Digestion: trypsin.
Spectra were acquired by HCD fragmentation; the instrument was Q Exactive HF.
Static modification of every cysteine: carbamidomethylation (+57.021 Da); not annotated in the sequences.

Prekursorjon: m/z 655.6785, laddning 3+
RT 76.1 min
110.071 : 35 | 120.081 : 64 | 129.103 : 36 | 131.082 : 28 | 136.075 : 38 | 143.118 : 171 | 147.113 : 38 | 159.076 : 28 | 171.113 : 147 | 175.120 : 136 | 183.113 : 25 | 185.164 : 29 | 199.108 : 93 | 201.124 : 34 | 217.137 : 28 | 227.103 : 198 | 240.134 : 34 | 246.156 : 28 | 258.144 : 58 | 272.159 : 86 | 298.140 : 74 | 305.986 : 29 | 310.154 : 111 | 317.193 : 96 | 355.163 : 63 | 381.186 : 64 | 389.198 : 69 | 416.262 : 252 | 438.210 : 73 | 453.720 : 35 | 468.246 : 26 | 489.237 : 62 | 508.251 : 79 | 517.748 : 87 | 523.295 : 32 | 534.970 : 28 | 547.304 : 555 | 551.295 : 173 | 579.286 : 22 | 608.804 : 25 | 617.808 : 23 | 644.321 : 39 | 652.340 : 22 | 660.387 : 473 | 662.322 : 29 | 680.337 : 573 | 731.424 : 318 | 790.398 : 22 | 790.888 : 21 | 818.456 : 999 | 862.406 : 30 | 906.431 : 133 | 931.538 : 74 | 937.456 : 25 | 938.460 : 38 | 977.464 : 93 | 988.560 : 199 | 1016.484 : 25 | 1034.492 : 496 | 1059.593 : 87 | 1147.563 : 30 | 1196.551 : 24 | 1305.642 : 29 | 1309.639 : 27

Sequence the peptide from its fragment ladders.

Neutral precursor mass: 1964.014 Da, from m/z 655.6785 at charge 3+.

Series: y; read from: C-terminus; start: water plus a proton (19.018):
y1 175.120: +156.102 = R
y2 246.156: +71.036 = A
y3 317.193: +71.037 = A
y4 416.262: +99.069 = V
y5 547.304: +131.042 = M
y6 660.387: +113.083 = L/I
y7 731.424: +71.037 = A
y8 818.456: +87.032 = S
y9 931.538: +113.082 = L/I
y10 988.560: +57.022 = G
y11 1059.593: +71.033 = A
From the last y ion up to MH+: 905.43 = an open gap

In the b series, reading runs from the N-terminus and begins at a proton (1.007):
b? 310.154: +309.147 = an open gap
b? 381.186: +71.032 = A
b? 438.210: +57.024 = G
b? 551.295: +113.085 = L/I
b? 680.337: +129.042 = E
b? 906.431: +226.094 = tentatively E + P, order unknown
b? 977.464: +71.033 = A
b? 1034.492: +57.028 = G
b? 1147.563: +113.071 = L/I
b? 1305.642: +158.079 = tentatively A + S, or G + T, order unknown

That gives <309.147>AGLE<226.094>AGLSALMVAAR; these steps do not settle the rest. Each L may be isoleucine.

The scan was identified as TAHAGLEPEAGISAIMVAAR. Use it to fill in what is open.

The gap of 309.147 is TAH, calculated 309.144.
The gap of 226.094 is PE, calculated 226.095.
Calculated mass 1964.015 Da; observed 1964.014 Da.

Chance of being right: 99%
Assignments: 110.07 [immonium H]; 131.08 [internal SA-CO]; 143.12 [internal GL-CO]; 159.08 [internal SA]; 171.11 [internal GL]; 175.12 [y_1+]; 183.11 [internal IS-H2O]; 199.11 [internal EP-CO]; 201.12 [internal IS]; 227.10 [internal EP]; 240.13 [internal GIS-H2O]; 246.16 [y_2+]; 258.14 [internal GIS]; 272.16 [internal ISA]; 298.14 [internal PEA]; 310.15 [b_3+]; 317.19 [y_3+]; 355.16 [internal PEAG]; 381.19 [b_4+]; 389.20 [b_8++]; 416.26 [y_4+]; 438.21 [b_5+]; 453.72 [b_9++]; 468.25 [internal PEAGI]; 489.24 [b_10++]; 517.75 [b_11++]; 547.30 [y_5+]; 551.30 [b_6+]; 608.80 [b_13-H2O++]; 617.81 [b_13++]; 644.32 [b_14-H2O++]; 652.34 [a_7+]; 660.39 [y_6+]; 662.32 [b_7-H2O+]; 680.34 [b_7+]; 731.42 [y_7+]; 818.46 [y_8+]; 906.43 [b_9+]; 931.54 [y_9+]; 977.46 [b_10+]; 988.56 [y_10+]; 1016.48 [b_11-H2O+]; 1034.49 [b_11+]; 1059.59 [y_11+]; 1147.56 [b_12+]; 1305.64 [b_14+]